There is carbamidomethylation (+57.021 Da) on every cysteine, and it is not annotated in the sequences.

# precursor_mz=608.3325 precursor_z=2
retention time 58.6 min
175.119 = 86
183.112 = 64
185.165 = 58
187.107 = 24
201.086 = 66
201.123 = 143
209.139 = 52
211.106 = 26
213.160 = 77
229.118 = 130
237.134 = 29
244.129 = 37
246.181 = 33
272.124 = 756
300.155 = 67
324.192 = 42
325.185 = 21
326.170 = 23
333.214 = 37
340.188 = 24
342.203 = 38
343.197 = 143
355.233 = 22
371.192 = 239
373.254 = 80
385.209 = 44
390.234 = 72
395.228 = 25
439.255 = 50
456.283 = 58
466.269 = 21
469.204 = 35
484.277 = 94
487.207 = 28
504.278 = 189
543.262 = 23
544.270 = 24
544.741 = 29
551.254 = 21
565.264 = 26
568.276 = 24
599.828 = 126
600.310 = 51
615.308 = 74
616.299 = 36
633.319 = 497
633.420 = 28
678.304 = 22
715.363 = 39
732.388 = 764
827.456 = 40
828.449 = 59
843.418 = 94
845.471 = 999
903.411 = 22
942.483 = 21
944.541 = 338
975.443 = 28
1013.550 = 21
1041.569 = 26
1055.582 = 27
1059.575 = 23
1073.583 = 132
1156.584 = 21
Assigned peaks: 246.18: y_2, 333.21: y_3, 390.23: y_4, 504.28: y_5, 633.32: y_6, 732.39: y_7, 845.47: y_8, 944.54: y_9, 1073.58: y_10, 272.12: b_3, 371.19: b_4, 484.28: b_5, 615.31: y_6-H2O, 616.30: y_6-NH3, 715.36: y_7-NH3, 827.46: y_8-H2O, 828.45: y_8-NH3, 1055.58: y_10-H2O, 466.27: b_5-H2O, 244.13: a_3, 343.20: a_4, 456.28: a_5, 185.17: VL-CO internal, 187.11: SV internal, 201.09: AE internal, 201.12: EV-CO internal, 211.11: EV-H2O internal, 213.16: VL internal, 229.12: EV internal, 300.16: AEV internal, 324.19: EVL-H2O internal, 342.20: EVL internal
Best candidate: AAEVLVENGSVK [0.99]
Monoisotopic mass: 1214.6507 Da
Matched intensity: 82%
Bond coverage: 9 of 11
Organism: Aquifex aeolicus

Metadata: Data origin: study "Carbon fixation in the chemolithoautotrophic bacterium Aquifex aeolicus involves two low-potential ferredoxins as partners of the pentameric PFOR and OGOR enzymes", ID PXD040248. The sample material stems from Aquifex aeolicus. Experimental condition: strain: VF5; material: cells; medium: SME mineral medium with thiosulfate under H2/CO2; time: late exponential phase; extract: total protein extract (5% SDS), S-Trap digestion. Protein digestion was performed with trypsin. Peptides were fragmented with HCD and the spectra were recorded on Q Exactive.